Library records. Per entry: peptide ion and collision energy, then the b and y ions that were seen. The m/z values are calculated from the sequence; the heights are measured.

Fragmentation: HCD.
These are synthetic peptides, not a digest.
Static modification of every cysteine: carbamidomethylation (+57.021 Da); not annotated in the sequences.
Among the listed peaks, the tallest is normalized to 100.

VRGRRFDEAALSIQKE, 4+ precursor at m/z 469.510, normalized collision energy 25
148.060;21% = y1
259.153;5% = y4(2+)
276.155;38% = y2
296.503;100% = b7(3+)
302.669;9% = y5(2+)
313.198;1% = b3
313.204;1% = b5(2+)
339.518;16% = b8(3+)
359.211;4% = y6(2+)
363.197;17% = b9(3+)
386.876;57% = b10(3+)
404.214;26% = y3
424.570;65% = b11(3+)
444.252;15% = b7(2+)
453.581;68% = b12(3+)
491.276;17% = b13(3+)
508.773;3% = b8(2+)
517.298;22% = y4
533.962;57% = b14(3+)
544.291;12% = b9(2+)
576.660;12% = b15(3+)
579.810;85% = b10(2+)
604.330;62% = y5
636.352;35% = b11(2+)
679.868;25% = b12(2+)
717.414;8% = y6
736.410;29% = b13(2+)
788.451;3% = y7
800.439;7% = b14(2+)
859.488;4% = y8
988.531;15% = y9

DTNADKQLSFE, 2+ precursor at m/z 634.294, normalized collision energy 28
148.060;54% = y1
217.082;19% = b2
295.129;100% = y2
331.125;15% = b3
382.161;15% = y3
387.175;2% = b7(2+)
402.162;14% = b4
443.717;4% = b8(2+)
469.235;1% = y8(2+)
487.233;8% = b9(2+)
495.245;4% = y4
517.189;9% = b5
526.256;2% = y9(2+)
560.767;2% = b10(2+)
576.780;1% = y10(2+)
623.304;2% = y5
645.284;5% = b6
751.398;8% = y6
773.342;16% = b7
866.425;28% = y7
886.427;30% = b8
937.463;20% = y8
973.458;37% = b9
1051.505;14% = y9
1120.527;7% = b10

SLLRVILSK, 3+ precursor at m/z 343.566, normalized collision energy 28
147.113;24% = y1
201.123;13% = b2
234.145;35% = y2
235.658;4% = b4(2+)
285.192;1% = b5(2+)
314.207;1% = b3
341.734;1% = b6(2+)
347.229;13% = y3
358.245;6% = y6(2+)
414.787;100% = y7(2+)
460.313;3% = y4
470.309;10% = b4
471.329;18% = y8(2+)
559.381;3% = y5
569.377;10% = b5
682.461;21% = b6
715.482;1% = y6
795.545;3% = b7
828.567;1% = y7

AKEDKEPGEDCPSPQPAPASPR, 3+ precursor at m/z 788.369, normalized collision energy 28
200.139;6% = b2
264.150;5% = y5(2+)
272.172;4% = y2
329.182;3% = b3
348.195;7% = y7(2+)
444.209;5% = b4
460.751;47% = y9(2+)
527.294;24% = y5
550.249;4% = b10(2+)
552.793;20% = y11(2+)
572.304;5% = b5
598.331;5% = y6
630.264;16% = b11(2+)
632.809;9% = y12(2+)
678.790;4% = b12(2+)
695.383;100% = y7
701.346;15% = b6
722.306;38% = b13(2+)
770.833;7% = b14(2+)
783.354;8% = y15(2+)
831.881;16% = y16(2+)
834.862;33% = b15(2+)
918.907;8% = b17(2+)
920.495;56% = y9
984.463;4% = b9
1099.490;9% = b10
1104.580;14% = y11
1259.521;14% = b11
1443.606;16% = b13

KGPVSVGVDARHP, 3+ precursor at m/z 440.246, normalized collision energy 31
116.071;83% = y1
186.124;6% = b2
235.142;1% = b5(2+)
240.638;45% = y4(2+)
253.130;8% = y2
284.676;2% = b6(2+)
298.151;13% = y5(2+)
313.187;8% = b7(2+)
347.685;8% = y6(2+)
376.196;17% = y7(2+)
382.245;12% = b4
409.231;8% = y3
425.730;6% = y8(2+)
469.277;35% = b5
480.268;50% = y4
518.780;9% = y10(2+)
533.804;26% = b11(2+)
567.307;11% = y11(2+)
568.345;11% = b6
595.295;100% = y5
595.817;18% = y12(2+)
602.333;20% = b12(2+)
625.367;44% = b7
694.363;13% = y6
724.435;5% = b8
751.385;73% = y7
839.462;14% = b9
850.453;11% = y8
937.485;28% = y9
1036.553;5% = y10
1066.600;2% = b11

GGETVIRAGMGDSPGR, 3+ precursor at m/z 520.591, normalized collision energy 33
115.050;14% = b2
165.100;3% = y3(2+)
175.119;7% = y1
208.616;2% = y4(2+)
232.140;2% = y2
244.093;12% = b3
329.193;13% = y3
345.140;6% = b4
416.225;43% = y4
444.209;2% = b5
502.241;25% = y10(2+)
515.261;1% = b11(2+)
531.252;4% = y5
557.293;1% = b6
558.783;100% = y11(2+)
588.274;23% = y6
608.317;70% = y12(2+)
658.841;93% = y13(2+)
719.314;4% = y7
723.362;9% = y14(2+)
776.336;3% = y8
784.431;1% = b8
841.453;5% = b9
847.373;6% = y9

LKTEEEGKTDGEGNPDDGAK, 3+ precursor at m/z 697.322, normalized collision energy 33
147.113;17% = y1
242.186;47% = b2
275.171;42% = y3
343.234;11% = b3
390.198;16% = y4
566.280;6% = b10(2+)
602.278;50% = y6
680.802;14% = y14(2+)
744.844;11% = b14(2+)
745.324;21% = y15(2+)
773.342;32% = y8
809.845;21% = y16(2+)
874.366;17% = y17(2+)
924.890;100% = y18(2+)
959.406;32% = y10
1074.433;19% = y11
1175.481;22% = y12

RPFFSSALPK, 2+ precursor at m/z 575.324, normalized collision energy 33
147.113;16% = y1
244.166;100% = y2
254.161;1% = b2
357.250;3% = y3
361.685;1% = b6(2+)
397.203;2% = b7(2+)
401.230;1% = b3
428.287;1% = y4
453.745;1% = b8(2+)
497.274;1% = y9(2+)
515.319;1% = y5
548.298;1% = b4
602.351;1% = y6
635.330;1% = b5
722.362;4% = b6
793.399;30% = b7
906.483;73% = b8
993.540;3% = y9

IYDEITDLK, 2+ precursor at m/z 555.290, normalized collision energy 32
147.113;6% = y1
260.197;23% = y2
277.155;16% = b2
375.224;10% = y3
392.182;7% = b3
476.271;18% = y4
498.748;1% = y8(2+)
521.224;6% = b4
589.356;14% = y5
634.308;1% = b5
718.398;17% = y6
833.425;100% = y7
850.383;2% = b7
996.488;54% = y8

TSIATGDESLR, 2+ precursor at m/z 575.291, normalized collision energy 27
175.119;7% = y1
189.087;30% = b2
288.203;2% = y2
302.171;28% = b3
373.208;19% = b4
375.235;4% = y3
389.190;5% = y7(2+)
424.709;3% = y8(2+)
474.256;4% = b5
481.251;14% = y9(2+)
504.278;9% = y4
524.767;3% = y10(2+)
531.277;2% = b6
619.305;9% = y5
676.326;59% = y6
777.374;88% = y7
848.411;100% = y8
961.495;20% = y9
1048.527;2% = y10

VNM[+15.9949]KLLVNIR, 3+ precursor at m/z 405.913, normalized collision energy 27
175.119;17% = y1
214.119;10% = b2
245.128;1% = b4(2+)
251.161;4% = y4(2+)
288.203;13% = y2
301.670;3% = b5(2+)
307.703;1% = y5(2+)
358.212;2% = b6(2+)
361.154;5% = b3
402.246;91% = y3
428.292;14% = y7(2+)
464.768;1% = b8(2+)
489.249;6% = b4
501.314;100% = y4
501.810;41% = y8(2+)
521.310;2% = b9(2+)
558.832;86% = y9(2+)
602.333;19% = b5
614.398;76% = y5
715.417;13% = b6
727.482;61% = y6
855.577;30% = y7

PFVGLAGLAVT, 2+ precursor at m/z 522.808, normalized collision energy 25
120.066;34% = y1
219.134;23% = y2
245.128;5% = b2
290.171;4% = y3
344.197;4% = b3
401.218;2% = b4
403.255;1% = y4
460.277;2% = y5
514.302;18% = b5
531.314;4% = y6
585.340;10% = b6
642.361;14% = b7
701.419;1% = y8
755.445;31% = b8
826.482;100% = b9
925.551;21% = b10

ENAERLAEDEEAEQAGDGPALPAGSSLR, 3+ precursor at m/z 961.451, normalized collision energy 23
175.119;3% = y1
244.093;1% = b2
288.203;1% = y2
344.193;8% = y7(2+)
375.235;2% = y3
400.735;1% = y8(2+)
462.267;2% = y4
484.780;6% = y10(2+)
513.291;3% = y11(2+)
519.289;6% = y5
579.257;2% = b10(2+)
590.326;3% = y6
599.315;2% = y13(2+)
600.274;1% = b5
634.833;1% = y14(2+)
643.778;5% = b11(2+)
679.297;5% = b12(2+)
687.378;100% = y7
698.863;2% = y15(2+)
713.358;2% = b6
743.818;5% = b13(2+)
763.384;1% = y16(2+)
784.395;6% = b7
800.462;9% = y8
807.848;7% = b14(2+)
843.366;11% = b15(2+)
871.500;2% = y9
913.437;5% = b8
929.390;4% = b17(2+)
957.901;3% = b18(2+)
968.552;17% = y10
1006.427;1% = b19(2+)
1025.574;18% = y11
1028.464;4% = b9
1041.946;5% = b20(2+)
1085.498;1% = y22(2+)
1098.488;3% = b21(2+)
1140.601;6% = y12
1157.507;5% = b10
1197.622;21% = y13
1268.659;8% = y14
1286.550;8% = b11
1357.587;6% = b12
1396.718;1% = y15
1486.629;7% = b13
1525.760;1% = y16
1614.688;4% = b14
1685.725;4% = b15
1742.746;1% = b16
1857.773;2% = b17
1914.795;2% = b18

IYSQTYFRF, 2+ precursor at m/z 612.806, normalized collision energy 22
166.086;2% = y1
277.155;40% = b2
322.187;6% = y2
364.187;7% = b3
431.216;1% = y6(2+)
469.256;8% = y3
474.732;8% = y7(2+)
492.245;3% = b4
530.267;10% = b8(2+)
556.264;7% = y8(2+)
593.293;3% = b5
632.319;14% = y4
733.367;23% = y5
756.356;2% = b6
861.425;12% = y6
903.425;1% = b7
948.457;100% = y7
1059.526;1% = b8
1111.521;17% = y8